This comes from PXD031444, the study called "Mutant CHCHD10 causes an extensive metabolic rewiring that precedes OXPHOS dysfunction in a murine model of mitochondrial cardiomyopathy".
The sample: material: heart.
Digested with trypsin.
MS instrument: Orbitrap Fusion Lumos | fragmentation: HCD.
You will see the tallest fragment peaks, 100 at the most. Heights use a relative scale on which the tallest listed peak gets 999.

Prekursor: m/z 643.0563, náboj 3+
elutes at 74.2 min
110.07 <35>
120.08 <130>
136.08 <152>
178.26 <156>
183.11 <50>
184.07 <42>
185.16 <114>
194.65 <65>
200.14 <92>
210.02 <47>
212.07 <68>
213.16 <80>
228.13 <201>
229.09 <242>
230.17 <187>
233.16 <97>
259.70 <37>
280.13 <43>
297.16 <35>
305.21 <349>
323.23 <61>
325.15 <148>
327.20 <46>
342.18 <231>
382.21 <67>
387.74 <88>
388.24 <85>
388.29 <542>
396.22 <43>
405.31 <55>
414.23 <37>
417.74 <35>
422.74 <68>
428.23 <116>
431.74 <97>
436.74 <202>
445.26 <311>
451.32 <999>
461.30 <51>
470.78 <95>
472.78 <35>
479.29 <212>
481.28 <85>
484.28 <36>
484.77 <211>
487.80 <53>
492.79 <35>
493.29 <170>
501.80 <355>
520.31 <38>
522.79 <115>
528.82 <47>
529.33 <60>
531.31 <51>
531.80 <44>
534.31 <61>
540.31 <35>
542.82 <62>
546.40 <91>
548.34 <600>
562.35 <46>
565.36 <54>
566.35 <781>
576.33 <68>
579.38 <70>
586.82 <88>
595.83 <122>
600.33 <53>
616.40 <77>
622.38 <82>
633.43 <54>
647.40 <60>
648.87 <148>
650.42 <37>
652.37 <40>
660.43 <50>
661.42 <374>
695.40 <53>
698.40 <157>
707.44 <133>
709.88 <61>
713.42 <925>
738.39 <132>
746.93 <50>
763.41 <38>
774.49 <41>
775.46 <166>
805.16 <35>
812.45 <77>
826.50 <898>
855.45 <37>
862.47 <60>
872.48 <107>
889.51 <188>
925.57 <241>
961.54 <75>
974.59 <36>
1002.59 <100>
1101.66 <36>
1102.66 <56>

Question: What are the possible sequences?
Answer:
1. DK[TMTpro]LNNLVLFDK[TMTpro], probability 0.99

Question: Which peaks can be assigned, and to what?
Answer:
451.32 y1+
566.35 y2+
713.42 y3+
826.50 y4+
925.57 y5+
548.34 b2+
661.42 b3+
775.46 b4+
388.24 b4++
889.51 b5+
445.26 b5++
1002.59 b6+
501.80 b6++
1101.66 b7+
695.40 y3-H2O+
531.31 b2-NH3+
872.48 b5-NH3+
436.74 b5-NH3++
492.79 b6-H2O++
493.29 b6-NH3++
542.82 b7-NH3++
633.43 a3+
185.16 int. LV-CO
200.14 int. LN-CO
213.16 int. LV
228.13 int. LN
229.09 int. NN
327.20 int. NLV
342.18 int. LNN
546.40 int. K[TMTpro]L
660.43 int. K[TMTpro]LN
120.08 imm F
305.21 intact tag

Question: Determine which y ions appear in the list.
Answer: y1, y2, y3, y4 and y5.

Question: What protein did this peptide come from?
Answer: Small ribosomal subunit protein eS25 (Rps25, P62852), residues 42 to 52.